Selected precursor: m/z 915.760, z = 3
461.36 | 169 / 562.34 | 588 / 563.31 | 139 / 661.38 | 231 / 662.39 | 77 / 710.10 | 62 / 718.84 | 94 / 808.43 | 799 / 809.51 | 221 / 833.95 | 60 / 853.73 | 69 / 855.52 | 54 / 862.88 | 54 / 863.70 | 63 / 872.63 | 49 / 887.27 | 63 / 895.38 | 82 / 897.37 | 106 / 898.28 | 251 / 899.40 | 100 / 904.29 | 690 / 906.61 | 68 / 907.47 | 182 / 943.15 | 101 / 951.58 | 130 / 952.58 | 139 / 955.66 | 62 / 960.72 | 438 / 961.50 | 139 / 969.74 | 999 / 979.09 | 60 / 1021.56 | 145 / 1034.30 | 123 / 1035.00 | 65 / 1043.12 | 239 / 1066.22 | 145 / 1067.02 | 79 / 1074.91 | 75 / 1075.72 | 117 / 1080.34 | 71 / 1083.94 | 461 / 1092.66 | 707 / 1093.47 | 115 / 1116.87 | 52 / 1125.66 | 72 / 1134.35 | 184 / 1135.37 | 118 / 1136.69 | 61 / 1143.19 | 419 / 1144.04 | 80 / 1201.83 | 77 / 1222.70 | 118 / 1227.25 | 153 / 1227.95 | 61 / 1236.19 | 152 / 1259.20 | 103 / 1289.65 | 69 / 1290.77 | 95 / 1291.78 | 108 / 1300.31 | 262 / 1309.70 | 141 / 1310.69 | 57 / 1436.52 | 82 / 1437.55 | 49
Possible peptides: {"IDDENTTDKQEFSSNNVFVTWQK": "very high"}
Modified residues: none; Intensity explained: 68%; Neutral mass: 2744.258 Da; Order not fixed by the main ion series: I1-D2, E4-N5, K9-E11, S14-N15
Assigned peaks: [(461.36, "y3+"), (562.34, "y4+"), (563.31, "y4+ 13C"), (661.38, "y5+"), (662.39, "y5+ 13C"), (718.84, "b12++"), (808.43, "y6+"), (809.51, "y6+ 13C"), (862.88, "b15++"), (887.27, "b8-NH3+"), (904.29, "b8+"), (907.47, "y7+"), (960.72, "b17-H2O++"), (969.74, "b17++"), (979.09, "y16++"), (1021.56, "y8+"), (1043.12, "b18++"), (1080.34, "y18++"), (1092.66, "b19++"), (1143.19, "b20++"), (1201.83, "y20++"), (1222.70, "y10+"), (1227.25, "b21-H2O++"), (1236.19, "b21++"), (1259.20, "y21++"), (1289.65, "b11+"), (1300.31, "b22++"), (1309.70, "y11+"), (1310.69, "y11+ 13C"), (1436.52, "b12+"), (1437.55, "b12+ 13C")]

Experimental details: The study covers Bathymodiolus thermophilus and Bathymodiolus azoricus. Recorded for this sample: material: gill tissue. For digestion, trypsin was used. Expect fragment mass errors of up to 0.5 m/z.